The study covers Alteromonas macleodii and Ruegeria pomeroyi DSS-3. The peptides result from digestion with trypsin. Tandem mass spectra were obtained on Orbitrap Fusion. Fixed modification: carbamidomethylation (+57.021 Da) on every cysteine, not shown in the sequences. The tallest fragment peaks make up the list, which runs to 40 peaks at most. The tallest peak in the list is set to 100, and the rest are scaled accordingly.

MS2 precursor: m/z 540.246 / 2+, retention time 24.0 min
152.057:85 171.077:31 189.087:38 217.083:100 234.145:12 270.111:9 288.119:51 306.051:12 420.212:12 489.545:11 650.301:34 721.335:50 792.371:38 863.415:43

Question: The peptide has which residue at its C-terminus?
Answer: Lysine (K).

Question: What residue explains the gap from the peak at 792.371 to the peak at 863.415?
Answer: A difference of 71.044 is observed; it matches alanine (A), residue mass 71.037.

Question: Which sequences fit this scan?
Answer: TDAAATEDASK
Match probability: 99%

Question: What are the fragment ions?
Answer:
189.087,a(2)
217.083,b(2)
234.145,y(2)
270.111,b(3)-H2O
288.119,b(3)
420.212,y(4)
650.301,y(6)
721.335,y(7)
792.371,y(8)
863.415,y(9)

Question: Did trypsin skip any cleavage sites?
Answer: No site was missed.

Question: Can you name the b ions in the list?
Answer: b2 and b3.